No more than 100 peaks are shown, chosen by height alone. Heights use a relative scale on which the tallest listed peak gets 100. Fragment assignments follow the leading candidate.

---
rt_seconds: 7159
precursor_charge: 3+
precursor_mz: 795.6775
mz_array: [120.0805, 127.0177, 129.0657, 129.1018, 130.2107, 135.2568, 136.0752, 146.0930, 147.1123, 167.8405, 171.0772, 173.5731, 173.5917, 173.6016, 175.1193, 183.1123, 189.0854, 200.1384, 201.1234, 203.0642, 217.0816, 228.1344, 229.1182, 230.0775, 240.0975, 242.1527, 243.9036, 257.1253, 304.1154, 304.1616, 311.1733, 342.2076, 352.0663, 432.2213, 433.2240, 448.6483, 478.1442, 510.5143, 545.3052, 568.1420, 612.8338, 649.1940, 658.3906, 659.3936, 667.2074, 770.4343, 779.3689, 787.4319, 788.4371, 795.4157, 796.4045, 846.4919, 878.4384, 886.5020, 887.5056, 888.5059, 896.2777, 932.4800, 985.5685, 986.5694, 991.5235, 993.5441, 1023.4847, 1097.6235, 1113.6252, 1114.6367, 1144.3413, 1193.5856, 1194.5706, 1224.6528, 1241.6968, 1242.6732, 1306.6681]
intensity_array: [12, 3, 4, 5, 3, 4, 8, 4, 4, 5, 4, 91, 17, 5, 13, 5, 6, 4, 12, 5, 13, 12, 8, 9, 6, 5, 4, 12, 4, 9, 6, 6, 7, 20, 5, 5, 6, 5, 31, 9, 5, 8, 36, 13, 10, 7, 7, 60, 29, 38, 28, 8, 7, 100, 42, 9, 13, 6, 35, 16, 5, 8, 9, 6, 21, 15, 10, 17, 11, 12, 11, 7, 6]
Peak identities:
y1 +R: 175.1193
y2 +E: 304.1616
y3 +Q: 432.2213
y4 +L: 545.3052
y5 +L: 658.3906
y6 +E: 787.4319
y7 +V: 886.5020
y8 +V: 985.5685
y9 +Q: 1113.6252
y10 +Q: 1241.6968
b2 +TD: 217.0816
b3 +S: 304.1154
b5 +C[Methylthio]D: 568.1420
b6 +V: 667.2074
b8 +ND: 896.2777
b10 +C[Methylthio]V: 1144.3413
y10-NH3: 1224.6528
y10-NH3++: 612.8338
b6-H2O: 649.1940
a2: 189.0854
VQ-CO internal: 200.1384
VE-CO internal: 201.1234
VQ internal: 228.1344
VE internal: 229.1182
ND internal: 230.0775
LQ internal: 242.1527
QQ internal: 257.1253
DSC[Methylthio] internal: 352.0663
C[Methylthio]DVN internal: 478.1442
y3 iso1: 433.2240
y5 iso1: 659.3936
y6 iso1: 788.4371
y7 iso1: 887.5056
y7 iso2: 888.5059
y8 iso1: 986.5694
y9 iso1: 1114.6367
Peptide call: TDSC[Methylthio]DVNDC[Methylthio]VQQVVELLQER
ID confidence: confident, 99%
Mods: methylthio (MMTS) blocking on C4 and methylthio (MMTS) blocking on C9
Formula: C94H157N27O37S4
Backbone bonds with an ion: 15 of 19
Protein's organism: Mus musculus
Order not shown by the fragments: T1-D2, C4-D5, N7-D8, C9-V10

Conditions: The biological material was derived from Mus musculus. Conditions of this sample: material: lacrimal gland; strain: BALB/c; health: healthy control; time: 38 weeks of age; extract: urea lysate, S-Trap tryptic digest. Enzyme: trypsin. Acquisition: HCD on Orbitrap Fusion ETD.